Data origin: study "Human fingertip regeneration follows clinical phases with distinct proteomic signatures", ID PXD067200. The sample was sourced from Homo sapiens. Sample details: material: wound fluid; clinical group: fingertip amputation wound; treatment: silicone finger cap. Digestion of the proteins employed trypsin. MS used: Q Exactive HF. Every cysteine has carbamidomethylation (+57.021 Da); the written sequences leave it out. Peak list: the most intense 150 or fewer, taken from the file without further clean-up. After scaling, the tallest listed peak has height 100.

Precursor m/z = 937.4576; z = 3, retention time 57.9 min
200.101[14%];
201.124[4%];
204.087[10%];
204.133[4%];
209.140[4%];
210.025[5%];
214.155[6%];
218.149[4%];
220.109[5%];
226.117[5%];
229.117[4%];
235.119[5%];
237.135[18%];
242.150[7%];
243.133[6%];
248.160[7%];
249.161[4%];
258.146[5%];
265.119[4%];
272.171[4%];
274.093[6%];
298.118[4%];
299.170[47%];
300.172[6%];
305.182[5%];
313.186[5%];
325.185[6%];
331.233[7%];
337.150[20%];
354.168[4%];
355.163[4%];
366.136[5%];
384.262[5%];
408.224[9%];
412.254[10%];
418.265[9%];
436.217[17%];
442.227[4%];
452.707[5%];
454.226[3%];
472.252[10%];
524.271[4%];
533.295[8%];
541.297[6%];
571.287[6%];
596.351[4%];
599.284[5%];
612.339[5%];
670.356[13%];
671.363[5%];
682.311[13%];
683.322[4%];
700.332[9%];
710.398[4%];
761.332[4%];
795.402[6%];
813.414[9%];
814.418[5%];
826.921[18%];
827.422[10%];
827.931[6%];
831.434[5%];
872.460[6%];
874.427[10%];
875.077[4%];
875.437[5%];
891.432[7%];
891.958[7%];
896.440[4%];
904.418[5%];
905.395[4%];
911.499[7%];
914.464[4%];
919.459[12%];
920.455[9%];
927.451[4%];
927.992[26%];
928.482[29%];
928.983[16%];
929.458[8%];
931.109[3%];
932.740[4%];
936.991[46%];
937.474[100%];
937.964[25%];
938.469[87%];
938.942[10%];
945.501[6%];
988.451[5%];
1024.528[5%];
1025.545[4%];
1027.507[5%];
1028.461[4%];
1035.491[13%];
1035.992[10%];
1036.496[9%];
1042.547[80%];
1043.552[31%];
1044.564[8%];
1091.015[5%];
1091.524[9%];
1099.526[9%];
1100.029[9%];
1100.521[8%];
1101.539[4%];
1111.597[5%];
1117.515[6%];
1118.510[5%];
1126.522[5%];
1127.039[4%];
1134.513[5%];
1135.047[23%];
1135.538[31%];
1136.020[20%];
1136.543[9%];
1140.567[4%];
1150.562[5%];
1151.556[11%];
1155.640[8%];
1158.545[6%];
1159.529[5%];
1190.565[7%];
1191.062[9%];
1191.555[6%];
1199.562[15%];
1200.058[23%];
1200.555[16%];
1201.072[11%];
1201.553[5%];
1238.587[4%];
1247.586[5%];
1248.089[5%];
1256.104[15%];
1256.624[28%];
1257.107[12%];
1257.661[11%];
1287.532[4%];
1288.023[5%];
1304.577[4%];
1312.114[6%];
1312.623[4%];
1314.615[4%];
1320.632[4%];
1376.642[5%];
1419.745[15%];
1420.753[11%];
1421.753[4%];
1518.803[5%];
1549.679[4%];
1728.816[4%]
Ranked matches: {"VAQLEAQCQEPCK(me3)DTVQIHDITGK": "moderate, 80%"}
Observed mass: 2809.351 Da
What each peak is: {"201.124": "y4-NH3++", "204.133": "y2", "258.146": "y5-H2O++", "299.170": "b3", "300.172": "b3 iso1", "305.182": "y3", "313.186": "internal-AQL", "337.150": "internal-QEP-H2O", "355.163": "internal-QEP", "384.262": "a4", "412.254": "b4", "418.265": "y4", "442.227": "internal-AQLE", "524.271": "b5-NH3", "533.295": "y5", "541.297": "b5", "612.339": "b6", "670.356": "y6", "671.363": "y6 iso1", "891.958": "y15++", "911.499": "y8", "1027.507": "y17-NH3++", "1091.015": "y18-H2O++", "1091.524": "y18-NH3++", "1111.597": "y10", "1126.522": "y19-H2O++", "1127.039": "y19-NH3++", "1247.586": "y21-H2O++", "1248.089": "y21-H2O++ iso1", "1256.624": "y21++", "1312.114": "y22-NH3++", "1312.623": "y22-NH3++ iso1", "1320.632": "y22++"}